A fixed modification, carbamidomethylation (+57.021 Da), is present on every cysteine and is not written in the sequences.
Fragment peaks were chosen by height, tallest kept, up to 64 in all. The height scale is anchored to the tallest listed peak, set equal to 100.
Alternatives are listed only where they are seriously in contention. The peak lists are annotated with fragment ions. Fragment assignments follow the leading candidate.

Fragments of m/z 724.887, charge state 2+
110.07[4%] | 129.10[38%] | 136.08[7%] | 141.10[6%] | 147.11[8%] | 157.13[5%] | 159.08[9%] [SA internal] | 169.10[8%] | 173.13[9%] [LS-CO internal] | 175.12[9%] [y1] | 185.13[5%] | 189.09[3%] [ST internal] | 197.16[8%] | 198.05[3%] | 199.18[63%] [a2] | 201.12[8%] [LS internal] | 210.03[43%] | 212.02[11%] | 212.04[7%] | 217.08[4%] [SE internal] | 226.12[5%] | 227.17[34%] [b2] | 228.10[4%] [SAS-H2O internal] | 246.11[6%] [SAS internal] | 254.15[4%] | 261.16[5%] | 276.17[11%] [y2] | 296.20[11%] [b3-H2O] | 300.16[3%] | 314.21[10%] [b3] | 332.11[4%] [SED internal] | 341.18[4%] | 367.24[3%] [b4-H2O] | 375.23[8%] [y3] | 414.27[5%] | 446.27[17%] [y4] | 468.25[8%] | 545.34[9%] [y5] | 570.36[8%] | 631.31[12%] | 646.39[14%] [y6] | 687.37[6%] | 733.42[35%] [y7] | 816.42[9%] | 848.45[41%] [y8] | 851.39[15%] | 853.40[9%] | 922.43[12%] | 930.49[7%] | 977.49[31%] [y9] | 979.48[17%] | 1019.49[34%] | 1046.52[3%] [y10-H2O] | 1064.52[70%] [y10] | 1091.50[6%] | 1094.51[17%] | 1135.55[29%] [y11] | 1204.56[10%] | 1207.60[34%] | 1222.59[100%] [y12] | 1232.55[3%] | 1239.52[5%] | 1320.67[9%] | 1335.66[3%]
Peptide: LLSASEDSTVAVTR - 99%
Modified residues: none
Formula: C60H105N17O24
Monoisotopic mass: 1447.7518 Da
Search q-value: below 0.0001
Protein's organism: Sordaria macrospora
Precursor neutral mass: 1447.759 Da
Order taken from the database: none
Probably co-isolated: KILDYENGEIVR [z=2] - y6 687.37, y7 816.42, y8 979.48, y9 1094.51, y10 1207.60, y11 1320.67

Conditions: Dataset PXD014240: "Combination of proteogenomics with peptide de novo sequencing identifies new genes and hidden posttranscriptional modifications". The specimen is from Sordaria macrospora. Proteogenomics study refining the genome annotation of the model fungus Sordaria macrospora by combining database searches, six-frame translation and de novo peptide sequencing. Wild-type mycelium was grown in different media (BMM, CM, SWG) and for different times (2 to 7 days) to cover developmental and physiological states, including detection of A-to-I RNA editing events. Sample details: strain: R19027 (wild type); genotype: wild type; genome: PRJNA391581; material: mycelium; time: 7 days; medium: BMM liquid medium; method: trypsin digestion, pH 8. The protease here was trypsin.